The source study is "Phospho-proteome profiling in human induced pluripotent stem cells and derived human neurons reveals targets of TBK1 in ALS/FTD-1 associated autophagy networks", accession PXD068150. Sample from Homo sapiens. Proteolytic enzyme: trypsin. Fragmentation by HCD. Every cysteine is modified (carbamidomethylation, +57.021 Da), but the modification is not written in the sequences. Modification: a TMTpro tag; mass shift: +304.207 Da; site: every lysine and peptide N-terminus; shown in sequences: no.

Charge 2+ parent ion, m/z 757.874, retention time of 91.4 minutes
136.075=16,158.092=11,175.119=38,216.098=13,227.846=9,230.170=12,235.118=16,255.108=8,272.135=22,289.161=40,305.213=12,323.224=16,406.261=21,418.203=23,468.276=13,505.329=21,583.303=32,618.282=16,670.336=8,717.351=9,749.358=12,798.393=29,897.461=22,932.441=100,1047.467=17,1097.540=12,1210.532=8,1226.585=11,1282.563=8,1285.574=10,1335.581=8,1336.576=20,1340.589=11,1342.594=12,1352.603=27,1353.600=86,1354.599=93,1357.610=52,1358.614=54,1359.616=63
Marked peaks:
mz,ion
175.119,y1 +R
289.161,y2 +N
418.203,y3 +E
618.282,y5 +AE
717.351,y6 +V
932.441,y8 +SQ
1047.467,y9 +D
468.276,b1 +Y
583.303,b2 +D
670.336,b3 +S
798.393,b4 +Q
897.461,b5 +V
1097.540,b7 +AE
1226.585,b8 +E
158.092,y1-NH3
272.135,y2-NH3
749.358,precursor-NH3 2+
216.098,internal-SQ
136.075,imm Y
305.213,tag ion
Possible peptides:
1) YDSQVAEENR: very strong, 99%
PTMs: only the fixed ones; Bond coverage: 8 of 9; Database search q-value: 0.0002; Source protein: mRNA-capping enzyme (RNGTT, O60942); Position in protein: 35-44; Organism: Homo sapiens; Precursor neutral mass: 1513.733 Da; Residues the ladder does not order: A6-E7